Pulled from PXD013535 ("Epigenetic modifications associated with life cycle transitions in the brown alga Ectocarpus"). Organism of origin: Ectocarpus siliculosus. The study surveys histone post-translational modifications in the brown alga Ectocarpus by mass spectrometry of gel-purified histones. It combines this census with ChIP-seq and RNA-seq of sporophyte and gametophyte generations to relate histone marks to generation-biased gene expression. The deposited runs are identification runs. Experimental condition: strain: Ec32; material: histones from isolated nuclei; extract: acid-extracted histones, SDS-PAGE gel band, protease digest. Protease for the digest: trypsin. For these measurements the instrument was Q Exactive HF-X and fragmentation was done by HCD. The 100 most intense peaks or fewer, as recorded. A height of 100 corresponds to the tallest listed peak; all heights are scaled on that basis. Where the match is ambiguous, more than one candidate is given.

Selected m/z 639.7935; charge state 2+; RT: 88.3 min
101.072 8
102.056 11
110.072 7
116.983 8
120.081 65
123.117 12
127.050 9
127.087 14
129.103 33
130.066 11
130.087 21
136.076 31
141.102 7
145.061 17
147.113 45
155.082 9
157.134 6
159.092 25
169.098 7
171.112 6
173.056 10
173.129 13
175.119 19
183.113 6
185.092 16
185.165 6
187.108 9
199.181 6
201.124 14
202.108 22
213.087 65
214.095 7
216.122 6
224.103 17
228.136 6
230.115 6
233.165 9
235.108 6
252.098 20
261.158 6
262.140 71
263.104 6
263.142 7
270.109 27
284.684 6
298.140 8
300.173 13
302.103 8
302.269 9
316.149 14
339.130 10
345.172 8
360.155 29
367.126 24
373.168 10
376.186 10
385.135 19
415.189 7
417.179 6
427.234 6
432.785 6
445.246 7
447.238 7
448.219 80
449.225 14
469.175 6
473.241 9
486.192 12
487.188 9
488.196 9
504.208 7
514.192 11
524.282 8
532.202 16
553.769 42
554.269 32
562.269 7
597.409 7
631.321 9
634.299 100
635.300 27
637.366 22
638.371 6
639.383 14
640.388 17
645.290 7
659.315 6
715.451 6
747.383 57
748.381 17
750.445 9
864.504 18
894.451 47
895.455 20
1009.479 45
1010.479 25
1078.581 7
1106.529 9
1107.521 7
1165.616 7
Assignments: y1+ +K = 147.113 | y2+ +D = 262.140 | y3+ +W = 448.219 | y4+ +W = 634.299 | y5+ +I = 747.383 | y6+ +F = 894.451 | y7+ +D = 1009.479 | y8+ +P = 1106.529 | y8++ = 553.769 | b2+ +DG = 173.056 | b3+ +P = 270.109 | b4+ +D = 385.135 | b5+ +F = 532.202 | b6+ +I = 645.290 | y1-H2O+ = 129.103 | y1-NH3+ = 130.087 | b3-H2O+ = 252.098 | b4-H2O+ = 367.126 | b5-H2O+ = 514.192 | a2+ = 145.061 | a5+ = 504.208 | internal-GP-CO = 127.087 | internal-GP = 155.082 | internal-PD-CO = 185.092 | internal-PD = 213.087 | internal-FI-CO = 233.165 | internal-DF-CO = 235.108 | internal-FI = 261.158 | internal-DF = 263.104 | internal-IW = 300.173 | internal-WW-CO = 345.172 | internal-PDF = 360.155 | internal-WW = 373.168 | internal-DFI = 376.186 | internal-GPDF = 417.179 | internal-FIW = 447.238 | internal-PDFI = 473.241 | internal-WWD = 488.196 | internal-DFIW = 562.269 | internal-PDFIW = 659.315 | F immonium = 120.081 | W immonium = 159.092 | y2+ iso1 = 263.142 | y3+ iso1 = 449.225 | y8++ iso1 = 554.269 | y4+ iso1 = 635.300 | y5+ iso1 = 748.381 | y6+ iso1 = 895.455 | y7+ iso1 = 1010.479
Proposed peptides:
1) DGPDFIWWDK (very high, 99%)
Precursor error: +0.6 ppm
Neutral mass: 1277.572 Da
Residues the ladder does not order: D1-G2